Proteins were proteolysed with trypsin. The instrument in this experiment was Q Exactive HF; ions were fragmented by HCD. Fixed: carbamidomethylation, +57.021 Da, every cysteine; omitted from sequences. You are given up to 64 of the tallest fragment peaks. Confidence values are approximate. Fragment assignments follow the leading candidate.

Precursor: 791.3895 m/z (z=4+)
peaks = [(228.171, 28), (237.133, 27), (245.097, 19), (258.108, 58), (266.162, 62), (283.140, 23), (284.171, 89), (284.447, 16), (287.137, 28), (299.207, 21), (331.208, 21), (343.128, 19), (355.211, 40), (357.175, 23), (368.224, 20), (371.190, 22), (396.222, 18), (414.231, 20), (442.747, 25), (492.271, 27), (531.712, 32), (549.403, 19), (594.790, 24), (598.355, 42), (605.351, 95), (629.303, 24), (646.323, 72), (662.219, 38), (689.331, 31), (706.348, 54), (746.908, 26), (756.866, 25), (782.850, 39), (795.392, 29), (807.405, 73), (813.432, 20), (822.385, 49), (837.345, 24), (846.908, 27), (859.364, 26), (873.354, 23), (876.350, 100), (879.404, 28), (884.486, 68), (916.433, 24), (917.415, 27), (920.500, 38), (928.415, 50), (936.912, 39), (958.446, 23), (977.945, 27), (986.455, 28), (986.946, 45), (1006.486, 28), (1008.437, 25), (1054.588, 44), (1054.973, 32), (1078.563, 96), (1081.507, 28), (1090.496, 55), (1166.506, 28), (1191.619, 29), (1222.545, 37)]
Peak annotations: {"284.171": "y2", "355.211": "y3", "492.271": "y4", "605.351": "y5", "807.405": "y7", "920.500": "y8", "1078.563": "y10", "879.404": "y16++", "936.912": "y17++", "1054.973": "y19++", "1090.496": "y20++", "228.171": "b2", "299.207": "b3", "414.231": "b4", "598.355": "b6", "813.432": "b8", "884.486": "b9", "442.747": "b9++", "1054.588": "b11", "986.455": "b19++", "266.162": "y2-H2O", "928.415": "y17-NH3++", "1081.507": "y20-H2O++", "396.222": "b4-H2O", "977.945": "b19-NH3++", "237.133": "internal HV", "258.108": "internal ADA", "283.140": "internal PNA", "287.137": "internal TNA", "357.175": "internal VADA", "371.190": "internal ADAL"}
Rank 1: KVADALTNAVAHVDDMPNALSALSDLHAHK, carrying a calcium ion in place of two protons (+37.947 Da) at an undetermined site (confidence 0.90)